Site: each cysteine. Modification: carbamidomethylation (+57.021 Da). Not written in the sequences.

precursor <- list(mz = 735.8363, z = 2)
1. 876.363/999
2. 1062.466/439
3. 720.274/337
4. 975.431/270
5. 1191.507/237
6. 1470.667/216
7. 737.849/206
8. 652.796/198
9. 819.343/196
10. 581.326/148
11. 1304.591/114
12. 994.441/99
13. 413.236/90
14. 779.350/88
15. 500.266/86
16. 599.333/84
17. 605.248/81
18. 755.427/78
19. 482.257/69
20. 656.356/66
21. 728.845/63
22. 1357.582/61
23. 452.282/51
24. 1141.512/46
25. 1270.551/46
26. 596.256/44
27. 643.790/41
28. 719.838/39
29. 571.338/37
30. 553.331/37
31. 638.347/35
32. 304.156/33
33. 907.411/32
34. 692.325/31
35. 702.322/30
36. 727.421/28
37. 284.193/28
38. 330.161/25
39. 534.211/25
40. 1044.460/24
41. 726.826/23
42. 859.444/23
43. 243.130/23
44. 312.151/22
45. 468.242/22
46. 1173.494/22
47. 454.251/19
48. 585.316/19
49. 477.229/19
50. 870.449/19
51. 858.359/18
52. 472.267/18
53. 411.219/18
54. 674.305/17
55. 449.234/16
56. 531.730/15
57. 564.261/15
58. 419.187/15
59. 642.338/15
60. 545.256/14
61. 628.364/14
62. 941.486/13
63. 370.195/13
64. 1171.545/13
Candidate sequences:
1) LSEFSQSFDGPEK, probability 0.90
Chemical formula: C65H95N15O24; Error: -6.4 ppm; Intensity explained: 15%; Species: Periconia digitata; Measured neutral mass: 1469.658 Da
Annotated peaks: 312.15 [b3-18], 330.16 [b3], 449.23 [a4], 477.23 [b4], 545.26 [y5], 564.26 [b5], 674.31 [b6-18], 692.33 [b6], 726.83 [precursor-18^2+], 779.35 [b7], 907.41 [y8], 994.44 [y9], 1141.51 [y10], 1270.55 [y11], 1357.58 [y12], 1470.67 [precursor]

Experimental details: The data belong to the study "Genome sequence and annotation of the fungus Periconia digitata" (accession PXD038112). organism=Periconia digitata. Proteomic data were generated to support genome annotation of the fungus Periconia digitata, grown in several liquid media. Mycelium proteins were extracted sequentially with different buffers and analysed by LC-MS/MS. Sample conditions: strain: Y3 (CNCM I-4278); material: mycelium. Enzyme used for proteolysis: trypsin. These spectra were measured on timsTOF Pro.